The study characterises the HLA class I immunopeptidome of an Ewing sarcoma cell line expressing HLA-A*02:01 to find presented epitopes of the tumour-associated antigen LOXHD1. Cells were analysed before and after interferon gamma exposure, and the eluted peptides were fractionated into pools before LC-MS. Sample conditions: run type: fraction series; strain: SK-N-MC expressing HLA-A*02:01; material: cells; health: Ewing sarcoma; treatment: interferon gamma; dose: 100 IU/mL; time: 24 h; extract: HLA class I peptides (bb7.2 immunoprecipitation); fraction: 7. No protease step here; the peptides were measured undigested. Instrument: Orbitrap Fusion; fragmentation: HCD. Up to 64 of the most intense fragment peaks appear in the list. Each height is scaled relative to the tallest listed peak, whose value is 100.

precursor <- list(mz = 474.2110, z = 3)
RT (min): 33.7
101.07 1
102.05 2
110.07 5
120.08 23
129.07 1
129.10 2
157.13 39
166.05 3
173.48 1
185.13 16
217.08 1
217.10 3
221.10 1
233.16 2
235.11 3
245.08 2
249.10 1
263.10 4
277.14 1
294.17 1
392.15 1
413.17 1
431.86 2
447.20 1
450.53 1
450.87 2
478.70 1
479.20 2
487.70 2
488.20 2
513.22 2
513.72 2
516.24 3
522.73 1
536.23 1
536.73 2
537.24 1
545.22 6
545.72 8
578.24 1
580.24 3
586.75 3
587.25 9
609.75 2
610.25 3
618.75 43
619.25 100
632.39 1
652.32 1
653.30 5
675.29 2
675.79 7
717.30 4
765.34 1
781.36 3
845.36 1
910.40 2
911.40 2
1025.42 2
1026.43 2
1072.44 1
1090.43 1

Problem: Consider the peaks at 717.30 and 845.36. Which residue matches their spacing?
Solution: Observed 128.06, residue mass 128.06, matched to glutamine (Q).

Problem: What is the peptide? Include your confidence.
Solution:
* ALFDEQHREEM[+15.9949] - 99%

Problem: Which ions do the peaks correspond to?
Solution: y1 = 166.05, y4 = 580.24, y5 = 717.30, y6 = 845.36, y7^2 = 487.70, y8^2 = 545.22, y9^2 = 618.75, y10^2 = 675.29, y10^3 = 450.53, b2 = 185.13, y4-CH4SO = 516.24, y5-CH4SO = 653.30, y6-CH4SO = 781.36, y7-CH4SO = 910.40, y7-H2O^2 = 478.70, y8-CH4SO = 1025.42, y8-CH4SO^2 = 513.22, y9-CH4SO^2 = 586.75, y9-H2O^2 = 609.75, a2 = 157.13, internal DE-CO = 217.08, internal FD-CO = 235.11, internal DE = 245.08, internal FD = 263.10, internal HR = 294.17, internal FDE = 392.15, immonium Q = 101.07, immonium E = 102.05, immonium H = 110.07, immonium F = 120.08, y7^2 isotope = 488.20, y8-CH4SO^2 isotope = 513.72, y7-CH4SO isotope = 911.40, y8-CH4SO isotope = 1026.43